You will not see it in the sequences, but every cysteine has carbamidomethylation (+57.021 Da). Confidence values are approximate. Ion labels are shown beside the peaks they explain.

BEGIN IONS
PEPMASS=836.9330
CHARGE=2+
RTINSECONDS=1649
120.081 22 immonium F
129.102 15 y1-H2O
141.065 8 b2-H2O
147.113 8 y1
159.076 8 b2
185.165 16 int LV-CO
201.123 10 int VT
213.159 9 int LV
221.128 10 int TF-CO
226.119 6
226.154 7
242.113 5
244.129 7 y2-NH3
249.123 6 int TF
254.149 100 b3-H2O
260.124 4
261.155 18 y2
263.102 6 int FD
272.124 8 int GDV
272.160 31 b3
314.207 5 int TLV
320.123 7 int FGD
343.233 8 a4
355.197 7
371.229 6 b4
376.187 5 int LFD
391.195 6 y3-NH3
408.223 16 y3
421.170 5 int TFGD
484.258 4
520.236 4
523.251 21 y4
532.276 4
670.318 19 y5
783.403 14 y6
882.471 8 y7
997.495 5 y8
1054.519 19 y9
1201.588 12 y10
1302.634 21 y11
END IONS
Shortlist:
- GTLVTFGDVLFDFNK: 0.99
Mods: none
Chemical formula: C79H117N17O23
Error: +0.4 ppm
Bond coverage: 13 of 14
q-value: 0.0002
Measured neutral mass: 1671.851 Da
Order not fixed by the main ion series: G1-T2

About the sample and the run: The proteins underwent trypsin digestion. The fragmentation method was HCD, and the measurements were made on Q Exactive HF.